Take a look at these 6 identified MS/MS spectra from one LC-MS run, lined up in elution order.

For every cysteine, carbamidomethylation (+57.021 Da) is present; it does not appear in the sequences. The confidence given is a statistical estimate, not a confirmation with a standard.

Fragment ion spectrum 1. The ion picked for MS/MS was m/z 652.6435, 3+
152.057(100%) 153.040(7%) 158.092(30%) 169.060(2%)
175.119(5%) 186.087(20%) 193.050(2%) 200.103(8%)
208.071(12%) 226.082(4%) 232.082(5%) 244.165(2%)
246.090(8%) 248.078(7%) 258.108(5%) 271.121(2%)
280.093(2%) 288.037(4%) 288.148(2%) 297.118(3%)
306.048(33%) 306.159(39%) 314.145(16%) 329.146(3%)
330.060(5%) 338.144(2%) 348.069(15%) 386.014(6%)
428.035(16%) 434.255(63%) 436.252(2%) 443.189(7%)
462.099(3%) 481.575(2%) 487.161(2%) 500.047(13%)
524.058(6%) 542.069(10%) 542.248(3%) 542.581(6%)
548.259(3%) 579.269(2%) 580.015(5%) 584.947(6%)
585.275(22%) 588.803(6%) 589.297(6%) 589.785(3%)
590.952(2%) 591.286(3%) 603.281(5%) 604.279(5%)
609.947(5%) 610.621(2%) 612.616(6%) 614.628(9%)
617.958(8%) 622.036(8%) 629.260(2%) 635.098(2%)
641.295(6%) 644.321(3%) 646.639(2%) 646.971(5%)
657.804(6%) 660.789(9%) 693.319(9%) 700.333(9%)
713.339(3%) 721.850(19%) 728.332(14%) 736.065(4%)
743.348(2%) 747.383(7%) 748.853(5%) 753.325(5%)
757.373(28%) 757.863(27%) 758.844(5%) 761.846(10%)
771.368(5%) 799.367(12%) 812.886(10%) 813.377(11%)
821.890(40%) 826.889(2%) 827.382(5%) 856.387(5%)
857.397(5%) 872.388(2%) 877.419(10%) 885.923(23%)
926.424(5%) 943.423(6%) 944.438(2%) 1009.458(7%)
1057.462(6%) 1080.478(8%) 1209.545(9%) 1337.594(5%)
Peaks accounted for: 158.09 a2; 169.06 b2-NH3; 186.09 b2; 297.12 b3-NH3; 314.15 b3; 329.15 internal-AQE; 338.14 internal-EAH; 434.26 y3; 443.19 b4; 588.80 y9++; 590.95 y14+++; 591.29 y14+++ 13C; 614.63 y15+++; 644.32 y10-H2O++; 646.64 prec-H2O+++; 646.97 prec-NH3+++; 713.34 y11-NH3++; 721.85 y11++; 747.38 y6; 748.85 y12-NH3++; 753.33 b13-NH3++; 757.37 y12++; 761.85 b13++; 812.89 y13-H2O++; 813.38 y13-NH3++; 821.89 y13++; 885.92 y14++; 1209.55 b10
Peptide matches:
#1 NAQEAHECIRPTDMRK, probability 0.90

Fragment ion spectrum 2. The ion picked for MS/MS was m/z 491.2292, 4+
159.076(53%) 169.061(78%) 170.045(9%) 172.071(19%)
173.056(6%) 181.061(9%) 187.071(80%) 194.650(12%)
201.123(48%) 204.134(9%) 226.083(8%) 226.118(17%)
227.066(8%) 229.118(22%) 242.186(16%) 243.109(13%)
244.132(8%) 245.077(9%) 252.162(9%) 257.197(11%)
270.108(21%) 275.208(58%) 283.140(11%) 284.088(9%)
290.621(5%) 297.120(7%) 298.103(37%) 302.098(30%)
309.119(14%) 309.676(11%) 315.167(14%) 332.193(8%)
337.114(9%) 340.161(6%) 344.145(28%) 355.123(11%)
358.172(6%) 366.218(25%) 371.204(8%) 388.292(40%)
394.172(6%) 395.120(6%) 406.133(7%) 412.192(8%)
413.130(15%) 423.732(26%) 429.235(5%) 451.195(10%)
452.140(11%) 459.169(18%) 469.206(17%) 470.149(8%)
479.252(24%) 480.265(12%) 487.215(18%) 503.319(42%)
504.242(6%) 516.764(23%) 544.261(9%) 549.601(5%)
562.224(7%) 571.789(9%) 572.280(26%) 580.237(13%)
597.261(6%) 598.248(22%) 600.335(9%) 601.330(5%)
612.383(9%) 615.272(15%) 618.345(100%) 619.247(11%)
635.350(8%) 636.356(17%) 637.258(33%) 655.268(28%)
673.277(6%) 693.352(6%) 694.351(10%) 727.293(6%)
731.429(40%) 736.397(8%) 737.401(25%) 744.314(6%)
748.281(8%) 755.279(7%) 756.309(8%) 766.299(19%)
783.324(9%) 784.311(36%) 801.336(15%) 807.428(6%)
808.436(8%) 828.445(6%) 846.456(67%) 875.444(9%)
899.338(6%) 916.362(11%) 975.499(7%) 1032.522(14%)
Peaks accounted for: 159.08 a2; 169.06 b2-H2O; 173.06 internal-GD; 187.07 b2; 194.65 y3++; 201.12 internal-DL-CO; 227.07 internal-ED-H2O; 229.12 internal-DL; 242.19 internal-IK; 244.13 internal-DK; 245.08 internal-ED; 252.16 y4++; 257.20 y2-H2O; 275.21 y2; 284.09 internal-EGD-H2O; 298.10 b3-H2O; 302.10 internal-EGD; 309.68 y5++; 315.17 internal-KGE; 344.15 internal-DLD; 355.12 b4-H2O; 358.17 internal-GDKG; 366.22 y6++; 388.29 y3; 423.73 y7++; 459.17 internal-DLDD; 470.15 b5-H2O; 479.25 y8-H2O++; 503.32 y4; 516.76 y9++; 549.60 y15+++; 571.79 y10-H2O++; 572.28 y10-NH3++; 598.25 b6-H2O; 600.34 y5-H2O; 618.35 y5; 655.27 b7-H2O; 673.28 b7; 731.43 y6; 784.31 b8-H2O; 828.45 y7-H2O; 846.46 y7; 975.50 y8; 1032.52 y9
Peptide matches:
#1 EGEGDKGEQGEDLDDIKK, probability 0.99
Probable co-eluting peptide: NGATGVFQGK, charge 2, m/z 489.76; its peaks: 172.07 b2; 204.13 y2; 243.11 b3; 332.19 y3; 635.35 y6; 736.40 y7

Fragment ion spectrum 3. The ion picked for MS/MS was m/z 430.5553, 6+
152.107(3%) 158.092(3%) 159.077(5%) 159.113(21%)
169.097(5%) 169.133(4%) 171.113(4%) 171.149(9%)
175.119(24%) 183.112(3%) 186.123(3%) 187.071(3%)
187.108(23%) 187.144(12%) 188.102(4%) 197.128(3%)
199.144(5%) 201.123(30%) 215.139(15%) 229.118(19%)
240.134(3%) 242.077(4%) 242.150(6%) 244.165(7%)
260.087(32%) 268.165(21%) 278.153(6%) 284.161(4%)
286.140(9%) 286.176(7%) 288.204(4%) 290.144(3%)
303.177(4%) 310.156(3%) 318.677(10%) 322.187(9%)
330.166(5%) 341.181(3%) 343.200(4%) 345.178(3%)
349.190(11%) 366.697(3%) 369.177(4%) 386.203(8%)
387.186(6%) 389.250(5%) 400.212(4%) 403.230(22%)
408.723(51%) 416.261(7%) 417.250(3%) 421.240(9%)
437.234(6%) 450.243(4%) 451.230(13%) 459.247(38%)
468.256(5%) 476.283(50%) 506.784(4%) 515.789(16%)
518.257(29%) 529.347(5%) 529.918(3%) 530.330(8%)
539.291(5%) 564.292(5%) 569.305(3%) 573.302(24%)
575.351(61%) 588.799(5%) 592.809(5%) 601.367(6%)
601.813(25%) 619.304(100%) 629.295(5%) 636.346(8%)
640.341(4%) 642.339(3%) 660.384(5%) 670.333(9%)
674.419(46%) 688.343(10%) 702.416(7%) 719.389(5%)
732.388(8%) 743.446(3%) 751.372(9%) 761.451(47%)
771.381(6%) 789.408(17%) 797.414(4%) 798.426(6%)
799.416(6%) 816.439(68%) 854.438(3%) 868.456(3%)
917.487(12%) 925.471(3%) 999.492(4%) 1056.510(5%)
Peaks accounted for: 158.09 y1-NH3; 175.12 y1; 268.17 b3-H2O; 286.18 b3; 303.18 y3; 310.16 y8+++; 400.21 y7++; 619.30 b11++; 642.34 b6; 799.42 y7; 1056.51 y9
Peptide matches:
#1 TAILDQHCAINTALQERNPEGAR, probability 0.85
#2 something else, probability 0.15
Probable co-eluting peptide: VSVVSTIR, charge 2, m/z 430.76; its peaks: 187.11 b2; 288.20 y2; 389.25 y3; 476.28 y4; 575.35 y5; 674.42 y6; 761.45 y7

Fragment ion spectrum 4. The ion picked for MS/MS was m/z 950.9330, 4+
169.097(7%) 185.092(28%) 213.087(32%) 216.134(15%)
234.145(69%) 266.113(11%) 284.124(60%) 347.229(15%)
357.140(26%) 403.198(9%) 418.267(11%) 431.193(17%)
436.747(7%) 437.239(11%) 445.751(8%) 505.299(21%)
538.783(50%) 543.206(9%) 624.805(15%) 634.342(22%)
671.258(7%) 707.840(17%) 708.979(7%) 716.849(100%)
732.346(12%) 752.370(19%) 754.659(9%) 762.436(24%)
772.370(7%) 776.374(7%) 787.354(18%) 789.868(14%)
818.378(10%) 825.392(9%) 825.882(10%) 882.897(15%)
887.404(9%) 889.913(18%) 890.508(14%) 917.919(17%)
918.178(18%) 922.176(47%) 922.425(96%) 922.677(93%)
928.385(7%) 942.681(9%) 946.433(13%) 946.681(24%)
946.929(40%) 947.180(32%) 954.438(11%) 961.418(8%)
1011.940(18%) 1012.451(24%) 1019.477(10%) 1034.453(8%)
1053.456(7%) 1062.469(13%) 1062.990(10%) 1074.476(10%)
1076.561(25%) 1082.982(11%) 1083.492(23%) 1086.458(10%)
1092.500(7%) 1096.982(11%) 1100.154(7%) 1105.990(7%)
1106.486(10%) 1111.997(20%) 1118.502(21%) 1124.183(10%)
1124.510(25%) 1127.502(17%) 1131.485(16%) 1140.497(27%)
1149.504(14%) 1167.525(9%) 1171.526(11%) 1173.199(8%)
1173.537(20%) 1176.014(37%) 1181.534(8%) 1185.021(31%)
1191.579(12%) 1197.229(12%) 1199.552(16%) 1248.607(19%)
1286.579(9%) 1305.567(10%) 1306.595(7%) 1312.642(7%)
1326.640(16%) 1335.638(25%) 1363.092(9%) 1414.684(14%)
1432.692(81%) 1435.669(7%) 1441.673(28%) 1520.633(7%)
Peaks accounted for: 169.10 internal-PA; 185.09 a2; 213.09 b2; 216.13 y2-H2O; 234.15 y2; 266.11 b3-H2O; 284.12 b3; 347.23 y3; 357.14 internal-PSGD; 403.20 a4; 418.27 y4; 431.19 b4; 436.75 y8-H2O++; 437.24 y8-NH3++; 445.75 y8++; 505.30 y5; 538.78 y10++; 543.21 internal-PSGDGE; 624.81 y12++; 634.34 y6; 707.84 y14-H2O++; 716.85 y14++; 752.37 y15++; 762.44 y7; 787.35 y23+++; 789.87 b15++; 818.38 b16++; 882.90 b17++; 887.40 b8; 889.91 y18++; 922.18 y36++++; 922.43 y36++++ 13C; 922.68 y36++++ 13C2; 946.43 prec-H2O++++; 946.68 prec-NH3++++; 946.93 prec-NH3++++ 13C; 947.18 prec-NH3++++ 13C2; 954.44 y19++; 1011.94 b19++; 1012.45 b19++ 13C; 1053.46 b20-H2O++; 1062.47 b20++; 1074.48 y21-H2O++; 1076.56 y10; 1083.49 y21++; 1096.98 b21-H2O++; 1105.99 b21++; 1106.49 b21++ 13C; 1112.00 y22++; 1124.18 y33+++; 1124.51 y33+++ 13C; 1140.50 b22-H2O++; 1149.50 b22++; 1171.53 y23-H2O++; 1173.20 y34+++; 1173.54 y34+++ 13C; 1176.01 b23-H2O++; 1185.02 b23++; 1191.58 y11; 1248.61 y12; 1305.57 b26++; 1312.64 b13; 1335.64 y13; 1363.09 b27++; 1414.68 y14-H2O; 1432.69 y14; 1441.67 b14
Peptide matches:
#1 DPAFGENRPVTGAEHGEEETSSAPSGDGEQKESALSK, probability 0.99

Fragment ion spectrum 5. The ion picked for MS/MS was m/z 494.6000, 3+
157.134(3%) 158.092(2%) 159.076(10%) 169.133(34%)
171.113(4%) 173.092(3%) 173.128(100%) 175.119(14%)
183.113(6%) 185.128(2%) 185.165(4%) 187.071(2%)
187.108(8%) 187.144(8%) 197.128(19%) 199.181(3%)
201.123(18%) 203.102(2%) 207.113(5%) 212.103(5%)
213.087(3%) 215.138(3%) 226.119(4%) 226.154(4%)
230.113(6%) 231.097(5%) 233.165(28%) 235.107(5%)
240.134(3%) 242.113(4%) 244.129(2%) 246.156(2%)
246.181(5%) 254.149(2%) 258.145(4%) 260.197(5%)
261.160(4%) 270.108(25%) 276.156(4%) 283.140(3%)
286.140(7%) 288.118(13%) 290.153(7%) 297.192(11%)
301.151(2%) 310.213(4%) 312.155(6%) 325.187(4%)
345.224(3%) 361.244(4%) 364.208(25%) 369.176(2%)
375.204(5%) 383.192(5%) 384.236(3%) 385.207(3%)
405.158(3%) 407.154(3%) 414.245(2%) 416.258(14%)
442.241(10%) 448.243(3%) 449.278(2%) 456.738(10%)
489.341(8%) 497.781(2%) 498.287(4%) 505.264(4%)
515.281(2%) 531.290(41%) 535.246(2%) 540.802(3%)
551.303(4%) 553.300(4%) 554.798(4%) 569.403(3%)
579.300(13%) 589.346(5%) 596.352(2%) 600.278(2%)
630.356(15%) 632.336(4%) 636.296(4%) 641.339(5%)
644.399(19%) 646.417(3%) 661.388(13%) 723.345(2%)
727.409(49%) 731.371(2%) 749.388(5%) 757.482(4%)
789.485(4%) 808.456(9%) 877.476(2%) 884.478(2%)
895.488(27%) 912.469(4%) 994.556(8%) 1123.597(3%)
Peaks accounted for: 173.13 a2; 183.11 b2-H2O; 201.12 b2; 240.13 b3-H2O; 258.15 b3; 260.20 y2; 270.11 internal-GTE-H2O; 288.12 internal-GTE; 301.15 internal-GDK; 361.24 y3; 407.15 internal-SFGD; 448.24 y8++; 489.34 y4; 497.78 y9++; 553.30 y10-H2O++; 632.34 y12-H2O++; 641.34 y12++; 661.39 y6; 808.46 y7; 877.48 y8-H2O; 895.49 y8; 994.56 y9; 1123.60 y10
Peptide matches:
#1 SLGTEVSFGDKTIK, probability 0.99
Probable co-eluting peptide: FIPVDAVAR, charge 2, m/z 494.28; its peaks: 175.12 y1; 246.16 y2; 261.16 b2; 345.22 y3; 531.29 y5; 630.36 y6; 727.41 y7

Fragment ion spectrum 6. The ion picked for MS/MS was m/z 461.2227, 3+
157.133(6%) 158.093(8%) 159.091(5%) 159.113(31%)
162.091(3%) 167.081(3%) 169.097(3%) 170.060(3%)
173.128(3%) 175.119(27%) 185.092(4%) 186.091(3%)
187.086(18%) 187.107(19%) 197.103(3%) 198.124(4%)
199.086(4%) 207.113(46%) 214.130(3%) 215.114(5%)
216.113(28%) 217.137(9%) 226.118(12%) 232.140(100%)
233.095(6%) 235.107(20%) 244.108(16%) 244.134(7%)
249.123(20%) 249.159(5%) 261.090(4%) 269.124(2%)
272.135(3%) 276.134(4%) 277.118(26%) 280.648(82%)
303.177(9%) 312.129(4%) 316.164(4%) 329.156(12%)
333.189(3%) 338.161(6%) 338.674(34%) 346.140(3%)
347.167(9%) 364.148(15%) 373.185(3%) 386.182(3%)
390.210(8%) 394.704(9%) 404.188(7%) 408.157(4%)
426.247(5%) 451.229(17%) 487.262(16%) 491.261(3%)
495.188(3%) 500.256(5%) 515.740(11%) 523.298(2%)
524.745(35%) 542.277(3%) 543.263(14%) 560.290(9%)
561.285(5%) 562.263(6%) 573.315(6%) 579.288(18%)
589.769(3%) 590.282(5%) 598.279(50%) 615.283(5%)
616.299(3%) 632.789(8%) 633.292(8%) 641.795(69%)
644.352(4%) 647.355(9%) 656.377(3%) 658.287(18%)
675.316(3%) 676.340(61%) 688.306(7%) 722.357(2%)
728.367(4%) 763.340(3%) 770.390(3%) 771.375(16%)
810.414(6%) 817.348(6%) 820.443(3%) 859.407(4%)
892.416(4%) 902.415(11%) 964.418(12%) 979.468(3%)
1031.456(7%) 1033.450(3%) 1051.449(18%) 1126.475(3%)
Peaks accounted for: 158.09 y1-NH3; 159.11 a2; 169.10 b2-H2O; 175.12 y1; 187.11 b2; 207.11 internal-SF-CO; 214.13 y2-H2O; 215.11 y2-NH3; 232.14 y2; 233.10 internal-EM-CO; 235.11 internal-SF; 249.12 internal-FE-CO; 261.09 internal-EM; 272.14 y5-NH3++; 277.12 internal-FE; 280.65 y5++; 316.16 b3-H2O; 329.16 y3-H2O; 338.16 y6++; 346.14 internal-SFE-H2O; 347.17 y3; 364.15 internal-SFE; 394.70 y7++; 408.16 internal-FEM; 495.19 internal-SFEM; 515.74 y9-H2O++; 524.75 y9++; 542.28 y5-H2O; 543.26 y5-NH3; 560.29 y5; 589.77 y10-NH3++; 598.28 y10++; 632.79 y11-H2O++; 633.29 y11-H2O++ 13C; 641.80 y11++; 658.29 y6-NH3; 675.32 y6; 770.39 y7-H2O; 771.38 y7-NH3; 902.42 y8-NH3; 1031.46 y9-NH3
Peptide matches:
#1 VSFEMLDGRDGR, probability 0.99

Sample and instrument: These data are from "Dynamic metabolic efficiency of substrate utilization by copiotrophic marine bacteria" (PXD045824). The study covers Alteromonas macleodii and Ruegeria pomeroyi DSS-3. Conditions of this sample: strain: DSS-3; material: cells; medium: glucose + acetate. Protease for the digest: trypsin. The measurements were made on Orbitrap Fusion.